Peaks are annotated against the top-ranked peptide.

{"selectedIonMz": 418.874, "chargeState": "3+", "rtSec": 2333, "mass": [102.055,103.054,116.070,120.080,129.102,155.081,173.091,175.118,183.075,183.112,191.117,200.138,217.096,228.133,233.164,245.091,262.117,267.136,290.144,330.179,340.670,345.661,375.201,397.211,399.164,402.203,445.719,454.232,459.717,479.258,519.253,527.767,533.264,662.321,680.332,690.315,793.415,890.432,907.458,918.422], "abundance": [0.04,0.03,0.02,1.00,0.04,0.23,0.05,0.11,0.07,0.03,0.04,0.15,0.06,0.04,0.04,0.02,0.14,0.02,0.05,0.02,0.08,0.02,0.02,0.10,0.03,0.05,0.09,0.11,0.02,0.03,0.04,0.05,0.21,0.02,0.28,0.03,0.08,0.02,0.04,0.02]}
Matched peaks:
a1	102.055
imm(F)	120.080
a2	173.091
y1	175.118
b2-H2O	183.075
int. NL-CO	200.138
int. NL	228.133
int. FN	262.117
y4^2+	267.136
y2	290.144
y5^2+	340.670
int. FNL	375.201
y6^2+	397.211
y7-NH3^2+	445.719
y7^2+	454.232
y8-NH3^2+	519.253
y8^2+	527.767
y4	533.264
y5-H2O	662.321
y5	680.332
y6	793.415
y7-NH3	890.432
y7	907.458
What it could be:
- EAFNLFDKDR (confidence 99%)
Modified residues: none; Theoretical neutral mass: 1253.6041 Da; Bond coverage: 7 of 9; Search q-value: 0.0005; Protein match: Calmodulin-like isoform X1 (LOC116309065, A0A6P8J5S5); Location: 52-61; Residues whose order the peaks leave open: E1-A2, D7-K8

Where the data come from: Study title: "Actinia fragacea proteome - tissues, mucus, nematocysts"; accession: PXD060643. The specimen is from Actinia fragacea. Sample details: extract: SDT buffer protein extract, trypsin digest. Cleavage enzyme: trypsin. The measurements used Q Exactive HF as the mass spectrometer and HCD for fragmentation.